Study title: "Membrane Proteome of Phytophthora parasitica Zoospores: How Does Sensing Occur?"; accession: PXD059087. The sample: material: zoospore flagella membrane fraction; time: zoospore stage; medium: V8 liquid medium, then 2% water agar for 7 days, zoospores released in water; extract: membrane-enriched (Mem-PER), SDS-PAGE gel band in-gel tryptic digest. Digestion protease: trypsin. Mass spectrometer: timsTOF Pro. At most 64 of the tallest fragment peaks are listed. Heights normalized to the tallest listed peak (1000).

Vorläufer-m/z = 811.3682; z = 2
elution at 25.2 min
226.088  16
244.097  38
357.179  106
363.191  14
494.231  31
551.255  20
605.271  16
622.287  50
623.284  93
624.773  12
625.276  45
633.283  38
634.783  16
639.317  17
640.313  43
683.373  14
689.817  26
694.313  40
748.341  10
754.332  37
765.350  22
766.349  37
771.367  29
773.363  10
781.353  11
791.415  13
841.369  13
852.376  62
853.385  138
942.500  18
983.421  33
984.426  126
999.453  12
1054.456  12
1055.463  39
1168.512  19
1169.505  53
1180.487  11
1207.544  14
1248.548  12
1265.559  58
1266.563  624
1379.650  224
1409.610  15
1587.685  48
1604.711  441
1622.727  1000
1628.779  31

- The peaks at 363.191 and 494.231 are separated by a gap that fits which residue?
  Here the gap is 131.040, a match for methionine (M) with its residue mass of 131.040.

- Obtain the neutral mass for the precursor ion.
  Mass (neutral) 1620.722 Da, computed as (m/z − 1.00728) × 2.

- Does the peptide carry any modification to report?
  None.

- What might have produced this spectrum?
  QDLPNAMSAAEMTDK
Confidence: 0.99
Competing matches: none

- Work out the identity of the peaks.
  - 363.191: y3
- 494.231: y4
- 623.284: y5
- 694.313: y6
- 765.350: y7
- 852.376: y8
- 983.421: y9
- 1054.456: y10
- 1168.512: y11
- 1265.559: y12
- 633.283: y12++
- 689.817: y13++
- 244.097: b2
- 357.179: b3
- 639.317: b6
- 999.453: b10
- 605.271: y5-H2O
- 1248.548: y12-NH3
- 624.773: y12-NH3++
- 226.088: b2-H2O
- 551.255: b5-NH3
- 622.287: b6-NH3

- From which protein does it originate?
  ADP-ribosylation factor (AM587_10016134, A0A0W8BJK9), residues 128 to 142 (not unique: other genes encoding it, 3).

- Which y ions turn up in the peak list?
  y3, y4, y5, y6, y7, y8, y9, y10, y11, y12 and y13.

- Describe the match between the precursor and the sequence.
  The error is +5.8 ppm, given a calculated m/z of 811.3635.

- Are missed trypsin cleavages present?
  Count: 0.